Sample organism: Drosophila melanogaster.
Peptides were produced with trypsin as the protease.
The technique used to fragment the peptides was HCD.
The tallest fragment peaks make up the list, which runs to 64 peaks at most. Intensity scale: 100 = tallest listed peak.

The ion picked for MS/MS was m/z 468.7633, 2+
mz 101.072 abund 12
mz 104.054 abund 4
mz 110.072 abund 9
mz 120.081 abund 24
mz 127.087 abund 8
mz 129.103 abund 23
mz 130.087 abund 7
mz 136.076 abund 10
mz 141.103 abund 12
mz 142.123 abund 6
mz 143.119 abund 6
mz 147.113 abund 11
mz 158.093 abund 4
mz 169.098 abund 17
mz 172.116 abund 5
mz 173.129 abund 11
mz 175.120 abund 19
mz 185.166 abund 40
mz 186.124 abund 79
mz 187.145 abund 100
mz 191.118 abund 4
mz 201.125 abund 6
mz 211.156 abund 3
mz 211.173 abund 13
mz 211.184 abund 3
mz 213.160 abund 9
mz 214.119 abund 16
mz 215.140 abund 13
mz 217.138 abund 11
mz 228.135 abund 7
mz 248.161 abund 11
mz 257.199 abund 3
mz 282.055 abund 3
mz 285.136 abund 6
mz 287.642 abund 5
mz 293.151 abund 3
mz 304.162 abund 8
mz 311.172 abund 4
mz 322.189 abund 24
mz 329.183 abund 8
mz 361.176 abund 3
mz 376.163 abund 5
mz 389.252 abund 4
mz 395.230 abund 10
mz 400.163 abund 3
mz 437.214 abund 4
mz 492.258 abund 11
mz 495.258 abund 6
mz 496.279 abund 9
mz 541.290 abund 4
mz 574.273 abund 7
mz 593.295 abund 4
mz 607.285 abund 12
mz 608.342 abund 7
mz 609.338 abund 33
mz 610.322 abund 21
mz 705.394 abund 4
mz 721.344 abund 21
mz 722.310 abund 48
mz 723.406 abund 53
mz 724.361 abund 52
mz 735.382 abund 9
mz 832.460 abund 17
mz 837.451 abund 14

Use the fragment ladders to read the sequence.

The precursor ion (m/z 468.7633, charge 2+) has a neutral mass of 935.512 Da.

Beginning at water plus a proton (19.018), read the y ions from the C-terminus:
y1 147.113: +128.095 = K
y2 248.161: +101.048 = T
y3 395.230: +147.069 = F
y4 496.279: +101.049 = T
y5 610.322: +114.043 = N
y6 723.406: +113.084 = L/I
Gap from the last y ion to MH+: 213.11 = maybe G + R, or N + V; order not shown

That gives <gap 213.11>LNTFTK; these steps do not settle the rest. L is written for L/I.

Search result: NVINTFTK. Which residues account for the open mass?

- NV: calculated 213.111, observed 213.11
Its calculated mass is 935.508 Da, and the precursor gives 935.512.

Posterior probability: 99%
Fragment annotation: 147.113 [y1]; 248.161 [y2]; 395.230 [y3]; 496.279 [y4]; 610.322 [y5]; 723.406 [y6]; 214.119 [b2]; 129.103 [y1-H2O]; 130.087 [y1-NH3]; 593.295 [y5-NH3]; 705.394 [y6-H2O]; 186.124 [a2]; 311.172 [internal-INT-H2O]; 329.183 [internal-INT]; 120.081 [F immonium]